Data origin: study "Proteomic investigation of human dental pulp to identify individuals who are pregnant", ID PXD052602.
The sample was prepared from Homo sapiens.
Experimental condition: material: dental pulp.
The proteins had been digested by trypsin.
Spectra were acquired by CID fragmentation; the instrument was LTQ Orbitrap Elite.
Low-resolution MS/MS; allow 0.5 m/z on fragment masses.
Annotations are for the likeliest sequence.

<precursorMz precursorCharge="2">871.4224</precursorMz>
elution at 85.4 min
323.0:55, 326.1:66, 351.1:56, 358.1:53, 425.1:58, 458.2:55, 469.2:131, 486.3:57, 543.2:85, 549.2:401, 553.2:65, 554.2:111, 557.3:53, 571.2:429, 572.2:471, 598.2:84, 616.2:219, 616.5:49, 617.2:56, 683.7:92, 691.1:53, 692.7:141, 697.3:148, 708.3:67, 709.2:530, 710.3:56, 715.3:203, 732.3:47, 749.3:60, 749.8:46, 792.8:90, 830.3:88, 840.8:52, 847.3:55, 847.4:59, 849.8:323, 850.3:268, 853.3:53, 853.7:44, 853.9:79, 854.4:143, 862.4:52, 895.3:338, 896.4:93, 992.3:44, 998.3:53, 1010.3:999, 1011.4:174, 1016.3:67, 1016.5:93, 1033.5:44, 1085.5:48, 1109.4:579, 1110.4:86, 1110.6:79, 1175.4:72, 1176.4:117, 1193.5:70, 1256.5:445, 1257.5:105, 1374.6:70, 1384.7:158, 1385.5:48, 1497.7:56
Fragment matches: y8+ = 1010.3; y9+ = 1109.4; y6+ = 709.2; y10+ = 1256.5; y5+ = 549.2; y7+ = 895.3; b5-NH3+ = 616.2; b6-NH3+ = 715.3; y8+ isotope = 1011.4; y11+ = 1384.7; y11++ = 692.7; b4-NH3+ = 469.2; b9-NH3+ = 1176.4; y10+ isotope = 1257.5; b8-NH3+ = 1016.5; y7+ isotope = 896.4; y11-H2O++ = 683.7; y13++ = 792.8; b7-NH3+ = 830.3; y9+ isotope = 1110.4; b9-H2O+ = 1175.4; b11-NH3+ = 1374.6; b9+ = 1193.5; y12++ = 749.3; b7+ = 847.4; b4+ = 486.3; y6+ isotope = 710.3; y12+ = 1497.7; y3+ = 351.1; a4+ = 458.2; b3+ = 358.1; precursor-H2O++ = 862.4; y11+ isotope = 1385.5; b6+ = 732.3; b8+ = 1033.5; y8-H2O+ = 992.3
Proposed peptide: R(cit)SIQFVDWC(cam)PTGFK [probable, 90%]
Modifications: citrullination on R1 and carbamidomethylation on C9
Chemical formula: C80H116N20O22S
Calculated mass: 1740.8294 Da
Error: +0.5 ppm
Neutral mass: 1740.830 Da